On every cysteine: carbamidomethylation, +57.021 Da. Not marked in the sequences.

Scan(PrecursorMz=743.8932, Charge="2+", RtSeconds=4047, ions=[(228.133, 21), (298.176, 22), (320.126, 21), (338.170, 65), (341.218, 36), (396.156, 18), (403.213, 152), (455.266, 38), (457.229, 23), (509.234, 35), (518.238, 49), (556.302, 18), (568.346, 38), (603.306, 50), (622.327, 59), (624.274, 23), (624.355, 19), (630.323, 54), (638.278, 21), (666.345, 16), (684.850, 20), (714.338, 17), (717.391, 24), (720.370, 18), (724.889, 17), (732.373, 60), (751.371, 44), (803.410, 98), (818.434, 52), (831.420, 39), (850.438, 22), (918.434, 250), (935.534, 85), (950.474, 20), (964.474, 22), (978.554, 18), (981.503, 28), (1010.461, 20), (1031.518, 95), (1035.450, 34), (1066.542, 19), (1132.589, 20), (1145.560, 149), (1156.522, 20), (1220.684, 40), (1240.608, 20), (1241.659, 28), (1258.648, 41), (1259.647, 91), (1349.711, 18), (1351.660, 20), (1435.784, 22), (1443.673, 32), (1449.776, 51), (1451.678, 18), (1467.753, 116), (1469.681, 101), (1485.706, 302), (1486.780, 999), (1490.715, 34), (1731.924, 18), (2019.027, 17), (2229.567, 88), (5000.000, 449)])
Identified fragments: 396.156 (b3), 509.234 (b4), 622.327 (b5), 717.391 (b6-H2O), 978.554 (y8), 1220.684 (y10), 1349.711 (y11), 1486.780 (p)
Peptide call: HEEILLEFESLK
Posterior probability: 90%
Lower-ranked matches: none found
PTMs: none
Elemental formula: C68H107N15O22
Theoretical neutral mass: 1485.7715 Da
Share of listed intensity explained: 27%
Cleavages seen: 5 of 11
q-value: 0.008
Precursor neutral mass: 1485.772 Da
Residues whose order the peaks leave open: L6-K12

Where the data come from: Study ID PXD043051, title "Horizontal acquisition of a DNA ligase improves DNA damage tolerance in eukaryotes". Species sampled: Adineta vaga. Digestion enzyme: trypsin. Mass spectrometer used: timsTOF Pro.